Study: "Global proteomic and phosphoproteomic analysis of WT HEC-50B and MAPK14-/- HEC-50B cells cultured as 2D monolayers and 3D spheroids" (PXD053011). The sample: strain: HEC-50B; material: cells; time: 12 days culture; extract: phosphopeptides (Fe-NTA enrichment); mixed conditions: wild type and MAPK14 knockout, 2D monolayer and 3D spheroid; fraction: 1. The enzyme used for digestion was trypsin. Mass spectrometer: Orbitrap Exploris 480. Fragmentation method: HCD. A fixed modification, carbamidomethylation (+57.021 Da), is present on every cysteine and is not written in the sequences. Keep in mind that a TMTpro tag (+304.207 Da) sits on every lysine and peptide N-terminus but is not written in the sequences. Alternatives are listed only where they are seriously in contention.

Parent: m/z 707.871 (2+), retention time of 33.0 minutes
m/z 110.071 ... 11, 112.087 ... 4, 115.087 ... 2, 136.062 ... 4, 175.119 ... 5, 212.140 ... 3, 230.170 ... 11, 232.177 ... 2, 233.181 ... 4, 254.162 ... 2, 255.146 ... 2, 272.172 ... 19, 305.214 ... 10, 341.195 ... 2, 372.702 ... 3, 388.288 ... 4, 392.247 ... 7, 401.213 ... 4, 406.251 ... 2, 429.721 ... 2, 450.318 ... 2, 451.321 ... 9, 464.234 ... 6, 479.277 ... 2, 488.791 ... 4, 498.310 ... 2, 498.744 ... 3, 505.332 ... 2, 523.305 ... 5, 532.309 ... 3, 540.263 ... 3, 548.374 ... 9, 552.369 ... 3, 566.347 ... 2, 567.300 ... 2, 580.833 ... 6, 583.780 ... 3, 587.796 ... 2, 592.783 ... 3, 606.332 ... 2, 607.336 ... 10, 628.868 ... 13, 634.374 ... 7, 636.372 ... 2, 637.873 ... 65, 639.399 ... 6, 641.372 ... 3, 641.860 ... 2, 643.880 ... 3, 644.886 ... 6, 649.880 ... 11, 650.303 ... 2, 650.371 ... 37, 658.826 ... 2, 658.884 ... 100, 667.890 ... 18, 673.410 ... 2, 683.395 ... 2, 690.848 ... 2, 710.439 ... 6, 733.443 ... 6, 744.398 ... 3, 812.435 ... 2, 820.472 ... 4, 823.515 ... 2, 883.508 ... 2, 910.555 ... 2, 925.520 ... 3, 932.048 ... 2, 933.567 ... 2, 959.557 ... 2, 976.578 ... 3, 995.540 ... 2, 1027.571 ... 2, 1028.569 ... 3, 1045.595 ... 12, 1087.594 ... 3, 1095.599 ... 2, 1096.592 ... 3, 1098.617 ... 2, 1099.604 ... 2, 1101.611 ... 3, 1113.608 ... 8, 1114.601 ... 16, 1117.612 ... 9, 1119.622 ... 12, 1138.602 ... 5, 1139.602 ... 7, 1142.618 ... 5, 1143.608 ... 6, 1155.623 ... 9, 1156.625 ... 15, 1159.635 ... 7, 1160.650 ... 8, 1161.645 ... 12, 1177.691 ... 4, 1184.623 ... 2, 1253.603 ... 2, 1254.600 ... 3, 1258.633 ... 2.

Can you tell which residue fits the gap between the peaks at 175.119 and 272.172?
Delta = 97.053; match: proline (P) (residue mass 97.053).

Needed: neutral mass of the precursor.
1413.727 Da; that is (m/z − 1.00728) times 2.

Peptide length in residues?
Residue count: 9.

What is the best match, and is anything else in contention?
SLEVSRS(ph)PR
Assignment confidence: 0.99

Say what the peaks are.
175.119: y1, 272.172: y2, 392.247: b1, 505.332: b2, 634.374: b3, 733.443: b4, 820.472: b5, 976.578: b6, 488.791: b6 2+, 254.162: y2-H2O, 255.146: y2-NH3, 341.195: y3-H3PO4, 683.395: y6-H3PO4, 812.435: y7-H3PO4, 925.520: y8-H3PO4, 959.557: b6-NH3, 1045.595: b7-H3PO4, 523.305: b7-H3PO4 2+, 658.884: precursor-H3PO4 2+, 112.087: imm(R-NH3), 305.214: intact tag

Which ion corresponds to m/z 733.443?
The signal at m/z 733.443 is annotated b4: the first 4 residues (SLEV), charge 1+.